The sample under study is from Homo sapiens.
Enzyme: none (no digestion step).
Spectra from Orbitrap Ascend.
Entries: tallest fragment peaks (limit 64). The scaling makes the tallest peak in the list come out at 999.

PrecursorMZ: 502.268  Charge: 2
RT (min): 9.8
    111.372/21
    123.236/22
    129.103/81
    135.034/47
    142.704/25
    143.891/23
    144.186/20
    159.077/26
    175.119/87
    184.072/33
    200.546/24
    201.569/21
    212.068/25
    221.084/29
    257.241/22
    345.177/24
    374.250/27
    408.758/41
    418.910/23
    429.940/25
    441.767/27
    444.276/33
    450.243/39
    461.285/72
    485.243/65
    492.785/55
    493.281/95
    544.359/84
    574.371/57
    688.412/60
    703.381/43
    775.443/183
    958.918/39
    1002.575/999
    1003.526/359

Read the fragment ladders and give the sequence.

Since the precursor at m/z 502.268 has charge 2+, its neutral mass is 1002.521 Da.

y ladder (C-terminus first), start = water + proton (19.018):
y1 175.119: +156.101 = R
y3 374.250: +199.131 = maybe A + K; order not shown
y4 461.285: +87.035 = S
y5 574.371: +113.086 = L/I
y6 688.412: +114.041 = N
y7 775.443: +87.031 = S
How far from the last y ion to MH+? 228.09 = maybe M + P, or N + N; order not shown

Reading, N- to C-terminus: [228.09]SNLS[199.131]R (unresolved stretches are given as masses). L is written for L/I.

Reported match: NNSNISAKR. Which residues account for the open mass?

228.09 Da is NN, whose residues add up to 228.086.
199.131 Da is AK, whose residues add up to 199.132.
The whole peptide comes to 1002.521 Da, against 1002.521 measured.

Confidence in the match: near certain, 99%
Fragment assignments: 175.119 y1 | 212.068 b2-NH3 | 374.250 y3 | 461.285 y4 | 574.371 y5 | 688.412 y6 | 775.443 y7 | 1003.526 parent